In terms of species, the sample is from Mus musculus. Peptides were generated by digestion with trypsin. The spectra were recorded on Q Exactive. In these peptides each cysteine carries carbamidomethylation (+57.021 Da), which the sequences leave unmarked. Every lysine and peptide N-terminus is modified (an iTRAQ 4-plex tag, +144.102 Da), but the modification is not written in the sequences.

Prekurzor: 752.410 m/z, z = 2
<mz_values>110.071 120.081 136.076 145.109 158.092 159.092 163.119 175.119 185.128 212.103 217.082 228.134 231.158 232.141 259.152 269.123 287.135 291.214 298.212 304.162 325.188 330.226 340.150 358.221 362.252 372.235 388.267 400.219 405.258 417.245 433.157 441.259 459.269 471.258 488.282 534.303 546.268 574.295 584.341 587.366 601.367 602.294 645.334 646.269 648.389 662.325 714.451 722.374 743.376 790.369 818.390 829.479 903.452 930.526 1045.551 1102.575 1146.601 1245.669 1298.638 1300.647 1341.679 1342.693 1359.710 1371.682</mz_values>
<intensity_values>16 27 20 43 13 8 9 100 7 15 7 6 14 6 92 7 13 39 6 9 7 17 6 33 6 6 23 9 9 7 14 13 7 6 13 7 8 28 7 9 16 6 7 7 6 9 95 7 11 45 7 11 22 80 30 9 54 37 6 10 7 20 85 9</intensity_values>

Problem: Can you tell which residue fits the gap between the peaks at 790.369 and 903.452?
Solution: Spacing 113.083 -> leucine or isoleucine (L/I), residue mass 113.084.

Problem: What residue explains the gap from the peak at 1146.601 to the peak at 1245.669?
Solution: The spacing of 99.068 matches valine (V), whose residue mass is 99.068.

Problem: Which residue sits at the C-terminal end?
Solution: Arginine (R).

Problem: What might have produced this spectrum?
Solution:
1) NVTDTDILALER: 0.99

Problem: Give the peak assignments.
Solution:
tag ion	145.109
y1-NH3	158.092
y1	175.119
int. LA	185.128
int. TD	217.082
a1	231.158
b1	259.152
y2-NH3	287.135
int. ILA	298.212
y2	304.162
a2	330.226
b2	358.221
y3-NH3	400.219
y3	417.245
int. TDTD	433.157
b3-H2O	441.259
b3	459.269
y4-NH3	471.258
y4	488.282
b4	574.295
y5-NH3	584.341
y5	601.367
y6	714.451
b6	790.369
y7	829.479
b7	903.452
y8	930.526
y9	1045.551
y10	1146.601
y11	1245.669

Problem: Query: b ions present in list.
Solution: b1, b2, b3, b4, b6 and b7.